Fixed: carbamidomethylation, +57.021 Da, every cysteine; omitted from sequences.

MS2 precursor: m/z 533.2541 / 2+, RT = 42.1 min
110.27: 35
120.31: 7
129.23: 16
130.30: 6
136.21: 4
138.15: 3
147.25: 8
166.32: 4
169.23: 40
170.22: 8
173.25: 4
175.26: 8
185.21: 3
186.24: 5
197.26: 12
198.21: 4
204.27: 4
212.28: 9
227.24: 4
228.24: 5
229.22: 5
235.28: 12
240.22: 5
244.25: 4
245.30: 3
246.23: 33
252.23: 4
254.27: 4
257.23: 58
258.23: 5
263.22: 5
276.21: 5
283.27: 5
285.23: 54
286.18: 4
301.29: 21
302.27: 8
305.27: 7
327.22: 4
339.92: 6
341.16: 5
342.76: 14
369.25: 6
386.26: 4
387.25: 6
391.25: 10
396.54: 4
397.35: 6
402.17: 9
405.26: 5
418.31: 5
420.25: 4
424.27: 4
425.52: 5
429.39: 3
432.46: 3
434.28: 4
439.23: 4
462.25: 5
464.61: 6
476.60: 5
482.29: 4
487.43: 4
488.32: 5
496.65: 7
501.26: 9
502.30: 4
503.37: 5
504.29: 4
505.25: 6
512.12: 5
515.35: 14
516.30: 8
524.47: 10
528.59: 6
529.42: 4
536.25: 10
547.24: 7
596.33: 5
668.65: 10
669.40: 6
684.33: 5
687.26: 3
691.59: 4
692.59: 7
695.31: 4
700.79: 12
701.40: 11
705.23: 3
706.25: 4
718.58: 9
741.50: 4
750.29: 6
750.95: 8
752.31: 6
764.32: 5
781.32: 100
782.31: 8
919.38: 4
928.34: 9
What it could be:
1) HFPHWDAR	firm, 99%
Modified residues: none | Molecular formula: C50H64N16O11 | Calculated mass: 1064.4940 Da | Precursor mass error: -0.4 ppm | Cleavages seen: 7 of 7 | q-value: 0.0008 | Order not fixed by the main ion series: none
Annotation: 175.26 (y1), 246.23 (y2), 547.24 (y4), 684.33 (y5), 342.76 (y5 2+), 781.32 (y6), 391.25 (y6 2+), 928.34 (y7), 285.23 (b2), 705.23 (b5), 501.26 (b4-H2O), 687.26 (b5-H2O), 257.23 (a2), 524.47 (prec-H2O 2+), 782.31 (y6 13C)

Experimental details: Sample from Salmonella phage SPN3US. Digestion enzyme: trypsin. MS used: Orbitrap Fusion Lumos. The fragment scans are low resolution (about ±0.5 m/z).